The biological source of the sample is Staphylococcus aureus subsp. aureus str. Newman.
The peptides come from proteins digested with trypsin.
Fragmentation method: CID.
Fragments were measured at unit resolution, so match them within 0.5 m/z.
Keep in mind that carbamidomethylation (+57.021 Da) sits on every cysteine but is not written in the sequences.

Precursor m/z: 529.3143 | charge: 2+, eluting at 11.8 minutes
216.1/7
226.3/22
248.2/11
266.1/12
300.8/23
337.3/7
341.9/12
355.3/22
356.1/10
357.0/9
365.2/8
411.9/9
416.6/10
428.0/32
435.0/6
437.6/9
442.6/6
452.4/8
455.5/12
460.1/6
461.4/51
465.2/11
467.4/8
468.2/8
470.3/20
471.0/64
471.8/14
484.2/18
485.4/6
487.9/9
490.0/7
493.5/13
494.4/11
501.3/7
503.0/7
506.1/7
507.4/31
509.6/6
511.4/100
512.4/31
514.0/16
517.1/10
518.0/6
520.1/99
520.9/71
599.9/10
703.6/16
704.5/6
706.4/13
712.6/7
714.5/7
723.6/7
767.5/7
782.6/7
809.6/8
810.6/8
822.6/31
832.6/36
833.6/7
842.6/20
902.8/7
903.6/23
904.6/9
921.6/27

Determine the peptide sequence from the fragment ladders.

The precursor is at m/z 529.3143, its charge is 2+, and its neutral mass is 1056.614 Da.

y series from the C-terminal end, starting value H2O + H+ (19.018):
y 226.3: +207.3 = a gap (residues unknown)
y 355.3: +129.0 = E
y 470.3: +115.0 = D
y 822.6: +352.3 = a gap (residues unknown)
y 921.6: +99.0 = V
Step from the final y ion to the whole peptide (MH+): 136.0 = a gap (residues unknown)

From a start of one proton (1.007), the b ions read from the N-terminal end:
b 703.6: +702.6 = a gap (residues unknown)
b 832.6: +129.0 = E
b 903.6: +71.0 = A
The last b ion falls 136.0 short of MH+ minus water, which corresponds to a gap (residues unknown)

So far the sequence reads (136.0 Da)V(352.3 Da)DEA(136.0 Da), with masses in place of the unread parts.

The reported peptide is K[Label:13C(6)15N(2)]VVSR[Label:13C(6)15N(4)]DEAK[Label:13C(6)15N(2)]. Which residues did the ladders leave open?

136.0 Da is K[Label:13C(6)15N(2)], whose residues add up to 136.109.
352.3 Da is VSR[Label:13C(6)15N(4)], whose residues add up to 352.210.
136.0 Da is K[Label:13C(6)15N(2)], whose residues add up to 136.109.
Its calculated mass is 1056.614 Da, and the precursor gives 1056.614.

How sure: 0.98
Explained peaks: 226.3 y(2); 337.3 y(3)-H2O; 355.3 y(3); 411.9 y(7)²⁺; 461.4 y(8)²⁺; 470.3 y(4); 520.1 precursor-H2O²⁺; 703.6 b(6); 704.5 b(6)+i; 822.6 y(7); 832.6 b(7); 833.6 b(7)+i; 903.6 b(8); 921.6 y(8)